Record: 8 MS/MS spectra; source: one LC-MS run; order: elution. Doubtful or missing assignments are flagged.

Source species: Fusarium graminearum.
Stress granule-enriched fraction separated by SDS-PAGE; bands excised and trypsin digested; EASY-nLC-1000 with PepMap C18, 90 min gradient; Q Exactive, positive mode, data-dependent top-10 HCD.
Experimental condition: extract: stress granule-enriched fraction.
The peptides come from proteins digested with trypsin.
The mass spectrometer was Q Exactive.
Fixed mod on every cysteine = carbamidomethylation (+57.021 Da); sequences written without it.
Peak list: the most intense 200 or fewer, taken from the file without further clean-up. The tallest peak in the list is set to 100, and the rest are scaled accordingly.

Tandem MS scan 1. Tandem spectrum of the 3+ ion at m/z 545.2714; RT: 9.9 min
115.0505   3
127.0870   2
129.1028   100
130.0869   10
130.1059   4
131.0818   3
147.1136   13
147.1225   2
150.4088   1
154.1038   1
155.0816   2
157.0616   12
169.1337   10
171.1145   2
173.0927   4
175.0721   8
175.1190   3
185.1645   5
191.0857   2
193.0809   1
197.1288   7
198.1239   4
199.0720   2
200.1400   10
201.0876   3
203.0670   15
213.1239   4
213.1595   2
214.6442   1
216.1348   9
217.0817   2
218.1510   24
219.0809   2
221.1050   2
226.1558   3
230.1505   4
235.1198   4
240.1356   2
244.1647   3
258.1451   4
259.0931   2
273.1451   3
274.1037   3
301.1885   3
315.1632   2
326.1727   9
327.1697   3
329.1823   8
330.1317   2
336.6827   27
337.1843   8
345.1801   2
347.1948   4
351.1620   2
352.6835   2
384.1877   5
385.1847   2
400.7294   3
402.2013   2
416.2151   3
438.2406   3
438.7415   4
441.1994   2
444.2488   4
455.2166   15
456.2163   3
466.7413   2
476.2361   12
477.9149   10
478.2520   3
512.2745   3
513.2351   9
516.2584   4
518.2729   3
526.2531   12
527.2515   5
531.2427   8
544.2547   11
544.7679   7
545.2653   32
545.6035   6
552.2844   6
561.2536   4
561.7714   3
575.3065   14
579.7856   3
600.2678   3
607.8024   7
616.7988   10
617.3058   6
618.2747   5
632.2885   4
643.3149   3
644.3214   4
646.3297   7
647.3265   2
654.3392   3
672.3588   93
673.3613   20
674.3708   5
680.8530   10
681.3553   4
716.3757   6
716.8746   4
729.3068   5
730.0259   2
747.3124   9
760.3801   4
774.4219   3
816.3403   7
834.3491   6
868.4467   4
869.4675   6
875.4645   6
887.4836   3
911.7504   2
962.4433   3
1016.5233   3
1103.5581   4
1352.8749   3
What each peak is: -
Proposed sequence: none found

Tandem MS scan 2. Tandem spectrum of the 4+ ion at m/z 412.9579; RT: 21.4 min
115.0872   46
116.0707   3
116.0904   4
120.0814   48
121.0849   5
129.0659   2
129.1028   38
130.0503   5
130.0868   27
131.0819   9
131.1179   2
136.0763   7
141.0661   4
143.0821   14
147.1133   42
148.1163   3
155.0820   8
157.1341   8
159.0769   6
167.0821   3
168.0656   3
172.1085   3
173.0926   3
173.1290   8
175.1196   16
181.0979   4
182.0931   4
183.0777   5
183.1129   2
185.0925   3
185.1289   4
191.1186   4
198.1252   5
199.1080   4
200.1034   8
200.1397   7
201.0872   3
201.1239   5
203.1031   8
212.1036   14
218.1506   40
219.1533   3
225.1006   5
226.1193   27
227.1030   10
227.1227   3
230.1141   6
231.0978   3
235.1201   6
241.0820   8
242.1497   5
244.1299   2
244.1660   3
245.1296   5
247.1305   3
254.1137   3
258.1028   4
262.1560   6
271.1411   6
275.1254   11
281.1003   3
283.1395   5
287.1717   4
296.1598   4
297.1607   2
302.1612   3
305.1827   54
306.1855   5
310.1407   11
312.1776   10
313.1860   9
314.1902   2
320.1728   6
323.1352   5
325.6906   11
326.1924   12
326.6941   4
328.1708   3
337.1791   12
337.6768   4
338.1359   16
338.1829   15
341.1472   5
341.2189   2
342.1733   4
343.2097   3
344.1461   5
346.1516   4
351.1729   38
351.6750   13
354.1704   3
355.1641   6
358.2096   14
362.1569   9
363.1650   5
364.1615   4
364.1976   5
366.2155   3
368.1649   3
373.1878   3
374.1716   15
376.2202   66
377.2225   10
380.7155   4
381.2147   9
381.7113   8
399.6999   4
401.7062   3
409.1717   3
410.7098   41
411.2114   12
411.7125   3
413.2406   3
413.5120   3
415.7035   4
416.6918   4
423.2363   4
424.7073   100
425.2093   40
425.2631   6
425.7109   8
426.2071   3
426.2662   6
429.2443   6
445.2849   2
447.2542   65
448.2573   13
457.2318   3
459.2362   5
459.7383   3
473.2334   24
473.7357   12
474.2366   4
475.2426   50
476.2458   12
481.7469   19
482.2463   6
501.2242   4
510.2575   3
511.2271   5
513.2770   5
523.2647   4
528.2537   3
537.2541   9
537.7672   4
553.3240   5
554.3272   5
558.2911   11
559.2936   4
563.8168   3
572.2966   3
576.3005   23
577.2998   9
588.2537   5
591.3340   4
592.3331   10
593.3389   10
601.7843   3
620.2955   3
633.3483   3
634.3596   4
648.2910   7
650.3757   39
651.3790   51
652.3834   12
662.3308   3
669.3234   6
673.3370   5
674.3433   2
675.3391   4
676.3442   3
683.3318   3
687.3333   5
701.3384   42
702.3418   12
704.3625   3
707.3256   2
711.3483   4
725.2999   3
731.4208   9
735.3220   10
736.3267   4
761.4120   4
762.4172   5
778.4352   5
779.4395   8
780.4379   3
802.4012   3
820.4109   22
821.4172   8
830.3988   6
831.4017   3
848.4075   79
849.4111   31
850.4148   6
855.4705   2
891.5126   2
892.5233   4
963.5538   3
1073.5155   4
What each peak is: -
Proposed sequence: no confident match

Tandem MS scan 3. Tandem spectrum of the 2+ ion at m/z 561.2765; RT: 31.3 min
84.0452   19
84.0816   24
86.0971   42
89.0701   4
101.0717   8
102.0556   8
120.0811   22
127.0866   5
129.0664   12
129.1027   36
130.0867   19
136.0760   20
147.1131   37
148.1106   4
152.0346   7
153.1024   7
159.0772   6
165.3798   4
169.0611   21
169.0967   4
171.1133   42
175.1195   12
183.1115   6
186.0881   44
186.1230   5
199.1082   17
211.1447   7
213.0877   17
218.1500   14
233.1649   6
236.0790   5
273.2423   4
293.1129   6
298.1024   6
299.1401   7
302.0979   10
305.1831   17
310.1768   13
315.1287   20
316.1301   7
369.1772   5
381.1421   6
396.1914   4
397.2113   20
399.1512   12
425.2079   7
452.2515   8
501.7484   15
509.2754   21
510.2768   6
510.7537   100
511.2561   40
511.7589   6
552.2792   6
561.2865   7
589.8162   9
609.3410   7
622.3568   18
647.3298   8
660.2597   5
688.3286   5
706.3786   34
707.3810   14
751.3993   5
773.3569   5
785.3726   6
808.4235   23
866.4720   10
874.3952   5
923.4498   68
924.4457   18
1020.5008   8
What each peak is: -
Proposed sequence: not identified

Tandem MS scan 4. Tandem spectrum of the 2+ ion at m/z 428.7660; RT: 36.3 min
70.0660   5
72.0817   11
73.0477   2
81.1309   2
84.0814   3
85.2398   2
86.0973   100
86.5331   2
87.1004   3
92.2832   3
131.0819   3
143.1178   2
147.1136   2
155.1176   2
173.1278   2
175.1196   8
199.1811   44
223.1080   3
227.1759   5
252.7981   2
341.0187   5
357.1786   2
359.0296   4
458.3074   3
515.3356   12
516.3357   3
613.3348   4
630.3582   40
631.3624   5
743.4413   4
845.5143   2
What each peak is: 175.12 -> y(1) +R, 515.34 -> y(4) +IVQ, 630.36 -> y(5) +D, 743.44 -> y(6) +I, 227.18 -> b(2) +II, 613.33 -> y(5)-17, 199.18 -> a(2), 72.08 -> imm(V), 86.10 -> imm(L/I), 87.10 -> imm(L/I) isotope, 516.34 -> y(4) isotope, 631.36 -> y(5) isotope
Proposed sequence: IIDIVQR
Chance of being right: 75%
Other possibilities: none of these (confidence 25%)

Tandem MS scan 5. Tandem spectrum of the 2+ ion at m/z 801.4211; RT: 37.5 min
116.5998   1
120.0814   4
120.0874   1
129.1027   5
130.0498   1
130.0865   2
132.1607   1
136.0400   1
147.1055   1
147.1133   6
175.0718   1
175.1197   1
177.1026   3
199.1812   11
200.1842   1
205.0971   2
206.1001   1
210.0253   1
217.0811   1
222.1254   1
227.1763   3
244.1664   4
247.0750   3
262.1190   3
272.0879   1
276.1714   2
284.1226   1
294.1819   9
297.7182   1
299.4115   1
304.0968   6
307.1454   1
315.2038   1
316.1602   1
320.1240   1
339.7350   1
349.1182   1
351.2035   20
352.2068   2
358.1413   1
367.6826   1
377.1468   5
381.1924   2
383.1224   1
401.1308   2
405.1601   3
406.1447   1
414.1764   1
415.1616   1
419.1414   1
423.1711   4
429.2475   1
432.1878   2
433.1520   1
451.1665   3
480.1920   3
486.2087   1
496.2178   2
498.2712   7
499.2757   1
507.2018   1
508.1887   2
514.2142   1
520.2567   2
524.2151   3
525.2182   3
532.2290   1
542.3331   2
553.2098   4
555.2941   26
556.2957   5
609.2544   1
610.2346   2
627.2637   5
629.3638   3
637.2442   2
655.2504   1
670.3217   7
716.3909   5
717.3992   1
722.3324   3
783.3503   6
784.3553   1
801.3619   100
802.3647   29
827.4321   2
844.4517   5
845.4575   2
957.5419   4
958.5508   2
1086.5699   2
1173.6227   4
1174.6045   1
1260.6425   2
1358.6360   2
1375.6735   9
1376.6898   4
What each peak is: -
Proposed sequence: unassigned

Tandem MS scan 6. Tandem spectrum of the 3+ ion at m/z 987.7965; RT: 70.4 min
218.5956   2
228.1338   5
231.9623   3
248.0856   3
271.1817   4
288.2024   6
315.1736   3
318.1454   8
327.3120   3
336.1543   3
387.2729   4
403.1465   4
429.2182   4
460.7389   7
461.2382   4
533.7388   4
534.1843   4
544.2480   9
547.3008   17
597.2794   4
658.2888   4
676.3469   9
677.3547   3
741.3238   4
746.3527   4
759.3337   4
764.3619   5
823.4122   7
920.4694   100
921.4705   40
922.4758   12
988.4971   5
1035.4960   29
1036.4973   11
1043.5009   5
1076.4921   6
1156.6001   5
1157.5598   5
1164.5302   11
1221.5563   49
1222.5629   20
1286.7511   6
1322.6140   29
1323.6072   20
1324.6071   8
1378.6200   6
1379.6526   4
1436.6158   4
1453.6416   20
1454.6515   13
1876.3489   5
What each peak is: -
Proposed sequence: no confident match

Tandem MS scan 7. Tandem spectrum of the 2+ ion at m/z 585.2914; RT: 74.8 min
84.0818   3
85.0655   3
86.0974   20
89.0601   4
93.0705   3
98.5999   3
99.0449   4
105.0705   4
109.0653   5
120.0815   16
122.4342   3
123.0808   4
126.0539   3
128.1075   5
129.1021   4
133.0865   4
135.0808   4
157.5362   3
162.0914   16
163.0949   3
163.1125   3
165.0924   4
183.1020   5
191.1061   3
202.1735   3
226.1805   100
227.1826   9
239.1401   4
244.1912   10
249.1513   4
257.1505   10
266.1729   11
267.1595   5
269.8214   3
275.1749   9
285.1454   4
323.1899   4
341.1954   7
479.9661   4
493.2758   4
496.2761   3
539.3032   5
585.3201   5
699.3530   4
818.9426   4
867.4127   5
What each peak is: -
Proposed sequence: no reliable match

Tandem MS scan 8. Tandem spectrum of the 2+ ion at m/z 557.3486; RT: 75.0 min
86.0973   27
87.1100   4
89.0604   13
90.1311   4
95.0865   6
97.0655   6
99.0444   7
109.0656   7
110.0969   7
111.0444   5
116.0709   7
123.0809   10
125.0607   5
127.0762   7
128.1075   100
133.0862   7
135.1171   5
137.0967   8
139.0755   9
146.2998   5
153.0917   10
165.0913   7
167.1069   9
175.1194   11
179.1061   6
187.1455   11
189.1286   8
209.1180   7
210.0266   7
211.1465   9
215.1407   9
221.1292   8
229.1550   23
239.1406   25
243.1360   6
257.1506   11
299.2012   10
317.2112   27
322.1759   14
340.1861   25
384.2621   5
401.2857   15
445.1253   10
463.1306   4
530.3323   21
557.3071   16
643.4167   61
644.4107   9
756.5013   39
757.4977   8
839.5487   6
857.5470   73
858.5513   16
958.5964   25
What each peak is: -
Proposed sequence: not identified